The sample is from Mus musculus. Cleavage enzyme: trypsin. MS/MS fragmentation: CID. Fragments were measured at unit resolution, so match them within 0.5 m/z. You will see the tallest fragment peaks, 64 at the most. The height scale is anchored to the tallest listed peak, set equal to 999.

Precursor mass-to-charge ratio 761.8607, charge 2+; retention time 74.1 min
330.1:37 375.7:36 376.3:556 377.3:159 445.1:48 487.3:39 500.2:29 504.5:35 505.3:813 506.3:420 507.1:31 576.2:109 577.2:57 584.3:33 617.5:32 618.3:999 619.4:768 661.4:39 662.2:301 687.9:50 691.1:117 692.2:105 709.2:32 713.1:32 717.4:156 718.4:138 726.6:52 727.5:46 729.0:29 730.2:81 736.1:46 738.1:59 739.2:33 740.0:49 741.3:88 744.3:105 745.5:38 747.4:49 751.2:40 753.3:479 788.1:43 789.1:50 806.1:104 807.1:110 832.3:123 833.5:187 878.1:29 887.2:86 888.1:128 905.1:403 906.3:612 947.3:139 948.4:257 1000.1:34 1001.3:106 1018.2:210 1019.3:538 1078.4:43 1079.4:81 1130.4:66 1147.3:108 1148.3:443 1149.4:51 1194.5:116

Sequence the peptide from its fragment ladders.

Converting the precursor at m/z 761.8607 (2+) to neutral mass gives 1521.707 Da.

y ladder as read from the C-terminus, with water plus a proton (19.018) as the base:
y1 376.3: +357.3 = K(+229.16)
y2 505.3: +129.0 = E
y3 618.3: +113.0 = L/I
y4 717.4: +99.1 = V
y5 832.3: +114.9 = D
y6 947.3: +115.0 = D
y7 1078.4: +131.1 = M
From: last y ion; to: whole peptide (MH+); difference: 444.3 = a gap that fits K(+229.16) + S (order open)

b series (read from the N-terminus; start 1.007, a proton):
b(n) 330.1: +329.1 = residues not identified by this step
b(n) 445.1: +115.0 = D
b(n) 576.2: +131.1 = M
b(n) 691.1: +114.9 = D
b(n) 806.1: +115.0 = D
b(n) 905.1: +99.0 = V
b(n) 1018.2: +113.1 = L/I
b(n) 1147.3: +129.1 = E
From the end of the b ladder to the whole peptide (MH+, less water): 357.4 = K(+229.16)

From these steps alone: [329.1]DMDDVLEK[TMT6plex]. Mass does not tell L from I, so L stands for either.

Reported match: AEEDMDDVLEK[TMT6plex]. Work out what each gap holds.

Gap 329.1 -> AEE (329.122)
The whole peptide comes to 1521.707 Da, against 1521.707 measured.

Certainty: 99%
Peak assignments: b3 = 330.1; y1 = 376.3; y1 iso1 = 377.3; b4 = 445.1; y2-H2O = 487.3; y2 = 505.3; b5 = 576.2; y3 = 618.3; y9++ = 662.2; b6 = 691.1; y4 = 717.4; b7-H2O = 788.1; b7 = 806.1; y5 = 832.3; b8-H2O = 887.2; b8 = 905.1; y6 = 947.3; b9 = 1018.2; y7 = 1078.4; b10 = 1147.3